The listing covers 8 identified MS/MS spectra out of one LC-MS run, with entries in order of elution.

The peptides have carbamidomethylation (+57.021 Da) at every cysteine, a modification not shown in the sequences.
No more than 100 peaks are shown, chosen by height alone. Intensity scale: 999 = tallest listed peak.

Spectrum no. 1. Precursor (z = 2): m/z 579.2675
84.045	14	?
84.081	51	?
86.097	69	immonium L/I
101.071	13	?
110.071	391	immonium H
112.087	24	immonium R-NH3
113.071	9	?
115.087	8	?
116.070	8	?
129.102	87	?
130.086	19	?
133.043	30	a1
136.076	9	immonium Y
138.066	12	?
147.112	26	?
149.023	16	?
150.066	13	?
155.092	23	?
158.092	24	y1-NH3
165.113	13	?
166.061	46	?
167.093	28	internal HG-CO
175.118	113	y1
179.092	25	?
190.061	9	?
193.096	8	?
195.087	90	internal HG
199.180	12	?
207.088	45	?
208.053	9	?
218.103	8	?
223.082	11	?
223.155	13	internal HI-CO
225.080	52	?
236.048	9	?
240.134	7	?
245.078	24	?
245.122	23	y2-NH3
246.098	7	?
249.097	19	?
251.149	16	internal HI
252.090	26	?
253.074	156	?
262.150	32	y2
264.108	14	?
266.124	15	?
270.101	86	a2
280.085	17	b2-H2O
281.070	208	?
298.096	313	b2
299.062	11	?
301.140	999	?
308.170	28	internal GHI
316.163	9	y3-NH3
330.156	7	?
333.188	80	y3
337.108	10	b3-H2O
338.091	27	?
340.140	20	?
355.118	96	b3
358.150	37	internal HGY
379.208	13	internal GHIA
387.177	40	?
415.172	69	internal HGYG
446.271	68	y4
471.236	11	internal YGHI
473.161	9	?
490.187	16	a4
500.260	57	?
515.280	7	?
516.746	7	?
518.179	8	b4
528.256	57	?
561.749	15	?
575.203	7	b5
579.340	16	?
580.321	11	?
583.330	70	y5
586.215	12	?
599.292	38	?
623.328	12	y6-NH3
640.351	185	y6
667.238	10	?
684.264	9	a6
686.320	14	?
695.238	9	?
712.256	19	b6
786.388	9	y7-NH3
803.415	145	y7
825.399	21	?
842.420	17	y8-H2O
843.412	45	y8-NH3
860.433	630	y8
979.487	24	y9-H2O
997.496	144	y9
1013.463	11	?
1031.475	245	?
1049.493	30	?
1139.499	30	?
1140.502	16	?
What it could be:
  CHGYGHIASR, 0.99

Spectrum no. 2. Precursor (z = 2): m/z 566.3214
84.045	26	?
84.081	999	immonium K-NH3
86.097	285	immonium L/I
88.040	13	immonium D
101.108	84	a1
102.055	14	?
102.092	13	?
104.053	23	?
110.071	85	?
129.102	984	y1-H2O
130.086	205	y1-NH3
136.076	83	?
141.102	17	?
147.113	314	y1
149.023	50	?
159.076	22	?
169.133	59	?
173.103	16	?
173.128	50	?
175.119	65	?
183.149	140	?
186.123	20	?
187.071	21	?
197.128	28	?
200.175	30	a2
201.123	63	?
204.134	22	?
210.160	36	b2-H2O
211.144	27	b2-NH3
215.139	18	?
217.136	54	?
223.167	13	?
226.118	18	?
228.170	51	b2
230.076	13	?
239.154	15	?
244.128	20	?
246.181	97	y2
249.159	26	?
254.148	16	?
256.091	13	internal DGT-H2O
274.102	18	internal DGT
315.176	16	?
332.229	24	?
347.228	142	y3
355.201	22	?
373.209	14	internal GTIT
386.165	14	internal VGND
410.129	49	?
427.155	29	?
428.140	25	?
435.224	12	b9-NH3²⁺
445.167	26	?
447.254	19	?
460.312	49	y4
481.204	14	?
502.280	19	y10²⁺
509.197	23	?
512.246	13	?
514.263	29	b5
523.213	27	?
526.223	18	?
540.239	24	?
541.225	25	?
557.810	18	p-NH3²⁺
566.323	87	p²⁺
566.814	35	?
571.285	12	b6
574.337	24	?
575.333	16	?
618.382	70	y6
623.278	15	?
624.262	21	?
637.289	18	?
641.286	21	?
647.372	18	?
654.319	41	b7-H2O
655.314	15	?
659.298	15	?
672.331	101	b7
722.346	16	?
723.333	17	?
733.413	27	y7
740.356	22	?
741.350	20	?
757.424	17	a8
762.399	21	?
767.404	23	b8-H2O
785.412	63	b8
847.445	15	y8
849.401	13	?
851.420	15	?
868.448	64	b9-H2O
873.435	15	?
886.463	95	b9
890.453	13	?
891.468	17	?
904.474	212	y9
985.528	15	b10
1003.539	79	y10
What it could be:
  KVGNDGTITVK, 0.99

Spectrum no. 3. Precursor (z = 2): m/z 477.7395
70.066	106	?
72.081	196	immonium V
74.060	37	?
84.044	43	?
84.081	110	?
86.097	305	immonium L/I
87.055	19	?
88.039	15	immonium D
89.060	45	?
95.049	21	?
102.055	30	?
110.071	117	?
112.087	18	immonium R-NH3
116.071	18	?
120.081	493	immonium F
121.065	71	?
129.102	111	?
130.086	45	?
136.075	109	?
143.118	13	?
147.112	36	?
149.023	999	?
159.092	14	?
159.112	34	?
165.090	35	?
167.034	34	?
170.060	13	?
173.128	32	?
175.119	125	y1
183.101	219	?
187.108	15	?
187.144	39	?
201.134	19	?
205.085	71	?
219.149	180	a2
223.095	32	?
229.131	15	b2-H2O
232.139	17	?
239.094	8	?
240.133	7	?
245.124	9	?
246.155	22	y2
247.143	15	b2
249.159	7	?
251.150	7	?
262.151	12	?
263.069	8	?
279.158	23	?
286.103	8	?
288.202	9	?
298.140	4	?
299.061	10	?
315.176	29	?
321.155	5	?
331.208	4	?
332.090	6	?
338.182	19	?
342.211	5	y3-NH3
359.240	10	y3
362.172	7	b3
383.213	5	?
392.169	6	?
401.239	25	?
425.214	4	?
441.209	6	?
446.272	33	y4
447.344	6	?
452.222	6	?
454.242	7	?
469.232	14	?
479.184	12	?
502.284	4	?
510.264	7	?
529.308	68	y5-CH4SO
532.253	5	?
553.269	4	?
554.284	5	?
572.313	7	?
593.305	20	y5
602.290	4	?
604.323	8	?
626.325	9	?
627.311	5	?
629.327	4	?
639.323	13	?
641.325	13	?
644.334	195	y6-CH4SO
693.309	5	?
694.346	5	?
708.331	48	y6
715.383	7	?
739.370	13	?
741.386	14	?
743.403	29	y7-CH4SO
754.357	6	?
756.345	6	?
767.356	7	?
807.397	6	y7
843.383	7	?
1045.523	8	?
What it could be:
  FVDM[Oxidation]SIAR, 0.99

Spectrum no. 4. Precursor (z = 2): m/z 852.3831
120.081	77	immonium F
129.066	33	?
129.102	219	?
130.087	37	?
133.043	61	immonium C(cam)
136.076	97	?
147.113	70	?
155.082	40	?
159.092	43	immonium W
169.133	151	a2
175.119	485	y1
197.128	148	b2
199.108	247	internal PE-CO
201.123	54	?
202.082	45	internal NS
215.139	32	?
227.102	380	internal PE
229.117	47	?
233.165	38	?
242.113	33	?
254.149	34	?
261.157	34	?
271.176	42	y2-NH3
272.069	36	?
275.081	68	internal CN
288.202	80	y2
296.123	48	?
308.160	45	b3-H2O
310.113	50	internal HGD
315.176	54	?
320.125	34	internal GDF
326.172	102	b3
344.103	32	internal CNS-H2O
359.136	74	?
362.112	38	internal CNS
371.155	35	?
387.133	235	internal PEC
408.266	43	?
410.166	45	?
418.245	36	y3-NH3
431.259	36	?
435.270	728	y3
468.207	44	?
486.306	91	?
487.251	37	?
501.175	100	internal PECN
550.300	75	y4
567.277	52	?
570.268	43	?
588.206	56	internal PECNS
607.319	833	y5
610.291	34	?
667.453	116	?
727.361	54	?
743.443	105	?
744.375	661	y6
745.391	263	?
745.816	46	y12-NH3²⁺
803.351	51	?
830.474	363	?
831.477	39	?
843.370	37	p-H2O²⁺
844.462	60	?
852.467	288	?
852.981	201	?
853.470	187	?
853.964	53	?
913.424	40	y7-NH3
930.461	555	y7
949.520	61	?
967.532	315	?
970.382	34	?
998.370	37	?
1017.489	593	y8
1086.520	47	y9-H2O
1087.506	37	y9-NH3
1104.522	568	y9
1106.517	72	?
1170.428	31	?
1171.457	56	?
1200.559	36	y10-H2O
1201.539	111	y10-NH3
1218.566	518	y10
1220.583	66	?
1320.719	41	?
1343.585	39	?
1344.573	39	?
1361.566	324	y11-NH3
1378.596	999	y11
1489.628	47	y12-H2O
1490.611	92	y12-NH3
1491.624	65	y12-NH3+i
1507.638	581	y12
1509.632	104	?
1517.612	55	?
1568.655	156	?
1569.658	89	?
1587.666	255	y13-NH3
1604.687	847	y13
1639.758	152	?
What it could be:
  VPECNSSWHGDFIR, 0.99

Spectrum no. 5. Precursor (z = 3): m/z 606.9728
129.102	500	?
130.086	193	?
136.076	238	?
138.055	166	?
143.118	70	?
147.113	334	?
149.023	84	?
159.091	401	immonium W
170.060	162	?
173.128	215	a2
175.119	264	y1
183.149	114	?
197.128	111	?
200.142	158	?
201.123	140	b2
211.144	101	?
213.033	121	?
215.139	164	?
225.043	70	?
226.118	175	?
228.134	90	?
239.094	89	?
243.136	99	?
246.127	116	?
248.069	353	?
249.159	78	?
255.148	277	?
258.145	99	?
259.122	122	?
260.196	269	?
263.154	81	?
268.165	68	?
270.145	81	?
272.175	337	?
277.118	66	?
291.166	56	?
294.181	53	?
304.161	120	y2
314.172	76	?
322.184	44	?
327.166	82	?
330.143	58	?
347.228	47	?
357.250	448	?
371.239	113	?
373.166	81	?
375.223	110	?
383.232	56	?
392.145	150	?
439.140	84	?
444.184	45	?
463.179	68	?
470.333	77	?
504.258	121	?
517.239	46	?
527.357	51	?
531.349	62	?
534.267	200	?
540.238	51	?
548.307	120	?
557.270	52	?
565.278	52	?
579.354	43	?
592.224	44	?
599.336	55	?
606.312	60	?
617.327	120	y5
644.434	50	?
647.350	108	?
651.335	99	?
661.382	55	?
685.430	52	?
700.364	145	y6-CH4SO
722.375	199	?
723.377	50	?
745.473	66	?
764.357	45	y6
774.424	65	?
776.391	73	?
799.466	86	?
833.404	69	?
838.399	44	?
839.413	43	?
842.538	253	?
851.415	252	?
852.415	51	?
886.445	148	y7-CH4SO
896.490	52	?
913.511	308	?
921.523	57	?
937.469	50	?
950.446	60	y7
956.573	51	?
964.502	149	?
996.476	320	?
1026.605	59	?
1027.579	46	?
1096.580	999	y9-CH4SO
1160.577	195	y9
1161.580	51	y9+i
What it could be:
  ISDTNKPIWM[Oxidation]LAEER, 0.90
Likely also present: SCIEAFEDLK (2+), giving 147.113: y1, 248.069: b2, 260.196: y2, 375.223: y3, 651.335: y5, 722.375: y6, 851.415: y7, 964.502: y8

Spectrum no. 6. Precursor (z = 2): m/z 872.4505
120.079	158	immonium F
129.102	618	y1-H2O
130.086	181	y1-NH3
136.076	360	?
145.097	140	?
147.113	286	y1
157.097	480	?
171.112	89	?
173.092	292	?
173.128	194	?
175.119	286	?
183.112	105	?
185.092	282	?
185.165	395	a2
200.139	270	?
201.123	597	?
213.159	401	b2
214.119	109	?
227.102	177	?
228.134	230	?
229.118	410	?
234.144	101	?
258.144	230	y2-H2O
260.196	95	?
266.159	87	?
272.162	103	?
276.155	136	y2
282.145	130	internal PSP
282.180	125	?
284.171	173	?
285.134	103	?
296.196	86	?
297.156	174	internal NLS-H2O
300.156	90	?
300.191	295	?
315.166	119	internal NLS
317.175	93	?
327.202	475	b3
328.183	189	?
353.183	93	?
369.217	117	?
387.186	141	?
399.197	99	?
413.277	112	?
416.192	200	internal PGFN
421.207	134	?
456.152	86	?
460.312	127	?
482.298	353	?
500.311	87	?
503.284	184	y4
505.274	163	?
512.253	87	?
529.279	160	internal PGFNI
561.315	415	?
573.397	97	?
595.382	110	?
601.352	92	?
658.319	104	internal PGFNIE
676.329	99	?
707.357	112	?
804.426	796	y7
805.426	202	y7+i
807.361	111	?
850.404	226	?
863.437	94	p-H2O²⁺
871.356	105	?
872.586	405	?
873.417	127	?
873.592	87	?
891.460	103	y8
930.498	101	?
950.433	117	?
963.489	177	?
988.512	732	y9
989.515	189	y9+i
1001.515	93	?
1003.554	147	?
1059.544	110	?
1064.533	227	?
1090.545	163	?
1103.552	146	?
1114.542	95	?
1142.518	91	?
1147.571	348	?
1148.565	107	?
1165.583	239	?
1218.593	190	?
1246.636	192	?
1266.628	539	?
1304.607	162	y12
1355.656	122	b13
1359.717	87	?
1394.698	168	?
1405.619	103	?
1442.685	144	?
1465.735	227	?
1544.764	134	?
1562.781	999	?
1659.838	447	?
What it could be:
  IVNLSNDPSPGFNIEK, 0.99

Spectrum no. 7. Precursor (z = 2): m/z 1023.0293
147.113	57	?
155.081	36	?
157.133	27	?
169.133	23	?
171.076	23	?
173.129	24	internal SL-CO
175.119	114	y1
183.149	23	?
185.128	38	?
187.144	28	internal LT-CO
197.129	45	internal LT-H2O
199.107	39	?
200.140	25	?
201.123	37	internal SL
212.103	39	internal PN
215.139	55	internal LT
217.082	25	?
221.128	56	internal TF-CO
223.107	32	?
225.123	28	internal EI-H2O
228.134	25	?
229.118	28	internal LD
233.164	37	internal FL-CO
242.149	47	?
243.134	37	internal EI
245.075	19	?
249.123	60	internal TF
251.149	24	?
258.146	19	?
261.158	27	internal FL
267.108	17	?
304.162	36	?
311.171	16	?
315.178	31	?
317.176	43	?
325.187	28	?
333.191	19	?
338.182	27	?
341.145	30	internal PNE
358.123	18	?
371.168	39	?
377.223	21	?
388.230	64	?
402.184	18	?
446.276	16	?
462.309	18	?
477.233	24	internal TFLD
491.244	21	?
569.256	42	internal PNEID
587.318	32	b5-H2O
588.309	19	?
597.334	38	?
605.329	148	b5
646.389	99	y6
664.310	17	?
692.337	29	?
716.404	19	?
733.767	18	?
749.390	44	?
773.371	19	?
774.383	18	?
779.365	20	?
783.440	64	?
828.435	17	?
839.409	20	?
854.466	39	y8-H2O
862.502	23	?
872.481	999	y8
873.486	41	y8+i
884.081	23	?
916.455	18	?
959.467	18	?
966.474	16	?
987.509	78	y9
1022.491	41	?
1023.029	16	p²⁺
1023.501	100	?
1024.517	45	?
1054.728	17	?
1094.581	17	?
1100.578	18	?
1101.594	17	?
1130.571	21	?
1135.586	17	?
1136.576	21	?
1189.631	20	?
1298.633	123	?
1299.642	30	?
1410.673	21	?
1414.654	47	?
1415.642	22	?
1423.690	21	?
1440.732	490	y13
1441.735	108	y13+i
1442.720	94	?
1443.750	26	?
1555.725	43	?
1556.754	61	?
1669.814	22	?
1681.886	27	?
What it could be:
  KTFLDPNEIDPEGLTSLR, 0.90

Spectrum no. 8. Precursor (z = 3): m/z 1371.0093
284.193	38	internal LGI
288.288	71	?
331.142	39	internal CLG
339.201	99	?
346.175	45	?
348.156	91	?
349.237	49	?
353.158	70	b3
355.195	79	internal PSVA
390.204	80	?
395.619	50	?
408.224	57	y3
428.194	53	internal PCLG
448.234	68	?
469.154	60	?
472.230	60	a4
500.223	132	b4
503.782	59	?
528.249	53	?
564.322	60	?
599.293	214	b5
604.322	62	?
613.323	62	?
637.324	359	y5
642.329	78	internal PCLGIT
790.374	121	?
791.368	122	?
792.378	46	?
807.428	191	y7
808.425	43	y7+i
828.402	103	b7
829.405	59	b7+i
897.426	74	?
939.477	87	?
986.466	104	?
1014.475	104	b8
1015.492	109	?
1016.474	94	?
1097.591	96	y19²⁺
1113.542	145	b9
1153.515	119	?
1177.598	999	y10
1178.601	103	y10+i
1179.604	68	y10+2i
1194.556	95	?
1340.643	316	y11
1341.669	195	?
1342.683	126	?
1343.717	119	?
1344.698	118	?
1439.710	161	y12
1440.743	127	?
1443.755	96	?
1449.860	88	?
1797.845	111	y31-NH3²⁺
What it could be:
  NTHFVTQWVNYADNNILPSVATWVYPCLGITQFNK, 0.90

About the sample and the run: Species: Schistosoma mansoni. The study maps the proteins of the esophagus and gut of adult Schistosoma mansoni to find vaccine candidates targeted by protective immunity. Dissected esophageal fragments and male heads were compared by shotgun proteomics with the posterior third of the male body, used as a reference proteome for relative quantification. The peptides come from proteins digested with trypsin.